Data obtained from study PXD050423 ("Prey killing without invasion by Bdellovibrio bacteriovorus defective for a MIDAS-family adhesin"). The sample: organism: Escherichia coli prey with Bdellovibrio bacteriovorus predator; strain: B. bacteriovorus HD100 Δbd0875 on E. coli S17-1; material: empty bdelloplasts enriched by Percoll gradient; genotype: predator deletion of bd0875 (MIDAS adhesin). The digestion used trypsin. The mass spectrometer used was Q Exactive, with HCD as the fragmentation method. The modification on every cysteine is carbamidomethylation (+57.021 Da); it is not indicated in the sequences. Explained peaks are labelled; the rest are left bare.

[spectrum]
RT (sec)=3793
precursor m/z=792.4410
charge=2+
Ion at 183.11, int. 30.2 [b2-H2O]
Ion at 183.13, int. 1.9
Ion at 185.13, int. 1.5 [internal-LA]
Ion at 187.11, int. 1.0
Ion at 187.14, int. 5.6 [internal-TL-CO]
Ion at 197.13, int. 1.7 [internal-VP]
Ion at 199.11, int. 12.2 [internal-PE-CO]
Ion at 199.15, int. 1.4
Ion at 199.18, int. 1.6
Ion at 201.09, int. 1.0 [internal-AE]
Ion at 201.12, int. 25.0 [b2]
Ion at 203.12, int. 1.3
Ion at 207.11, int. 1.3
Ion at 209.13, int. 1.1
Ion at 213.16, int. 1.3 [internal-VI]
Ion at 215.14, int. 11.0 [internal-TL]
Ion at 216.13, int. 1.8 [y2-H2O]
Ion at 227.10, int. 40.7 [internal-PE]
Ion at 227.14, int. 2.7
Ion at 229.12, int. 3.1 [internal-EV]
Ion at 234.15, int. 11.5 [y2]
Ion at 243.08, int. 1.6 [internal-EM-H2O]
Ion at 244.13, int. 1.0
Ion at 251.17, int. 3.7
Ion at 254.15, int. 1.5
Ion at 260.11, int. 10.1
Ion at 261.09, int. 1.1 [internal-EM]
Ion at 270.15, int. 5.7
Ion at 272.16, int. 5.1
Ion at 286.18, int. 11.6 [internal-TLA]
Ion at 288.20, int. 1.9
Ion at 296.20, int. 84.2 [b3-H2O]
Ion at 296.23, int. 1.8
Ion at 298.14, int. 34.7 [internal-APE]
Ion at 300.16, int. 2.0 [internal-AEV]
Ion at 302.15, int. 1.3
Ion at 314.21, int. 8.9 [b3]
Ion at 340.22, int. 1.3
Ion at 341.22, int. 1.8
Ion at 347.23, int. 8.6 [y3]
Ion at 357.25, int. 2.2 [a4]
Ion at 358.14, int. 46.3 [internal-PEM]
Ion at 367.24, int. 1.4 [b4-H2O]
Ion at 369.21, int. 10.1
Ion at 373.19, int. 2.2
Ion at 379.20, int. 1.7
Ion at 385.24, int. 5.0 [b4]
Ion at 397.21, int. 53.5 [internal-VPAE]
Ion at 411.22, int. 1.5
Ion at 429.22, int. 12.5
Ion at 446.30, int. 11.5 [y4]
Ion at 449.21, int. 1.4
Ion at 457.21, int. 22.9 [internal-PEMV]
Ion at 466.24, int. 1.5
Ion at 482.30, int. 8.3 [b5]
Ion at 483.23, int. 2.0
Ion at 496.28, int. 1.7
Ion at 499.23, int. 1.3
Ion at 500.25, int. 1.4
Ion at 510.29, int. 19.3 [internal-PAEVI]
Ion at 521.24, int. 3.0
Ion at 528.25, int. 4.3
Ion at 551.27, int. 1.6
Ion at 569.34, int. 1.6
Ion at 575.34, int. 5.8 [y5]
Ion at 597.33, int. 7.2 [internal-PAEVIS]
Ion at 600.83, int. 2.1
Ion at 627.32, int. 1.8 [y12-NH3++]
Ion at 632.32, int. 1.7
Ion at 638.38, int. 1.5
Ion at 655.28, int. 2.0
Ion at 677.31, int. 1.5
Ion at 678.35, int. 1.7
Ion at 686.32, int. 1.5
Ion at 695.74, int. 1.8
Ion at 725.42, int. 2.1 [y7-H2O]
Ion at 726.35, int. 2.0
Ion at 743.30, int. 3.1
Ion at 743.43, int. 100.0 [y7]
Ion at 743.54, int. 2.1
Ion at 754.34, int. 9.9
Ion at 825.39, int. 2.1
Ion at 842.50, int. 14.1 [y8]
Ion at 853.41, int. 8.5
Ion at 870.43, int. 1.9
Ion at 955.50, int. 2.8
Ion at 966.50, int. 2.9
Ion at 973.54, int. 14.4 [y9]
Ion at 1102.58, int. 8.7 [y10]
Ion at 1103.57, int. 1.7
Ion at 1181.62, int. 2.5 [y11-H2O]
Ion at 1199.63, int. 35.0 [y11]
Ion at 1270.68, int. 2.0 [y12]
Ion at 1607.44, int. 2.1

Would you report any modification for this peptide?
Modifications to report: none.

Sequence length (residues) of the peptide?
15 residues.

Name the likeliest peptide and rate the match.
VTLAPEMVPAEVISK (confidence 0.99)

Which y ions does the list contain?
y2, y3, y4, y5, y7, y8, y9, y10, y11 and y12.

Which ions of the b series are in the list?
b2, b3, b4 and b5.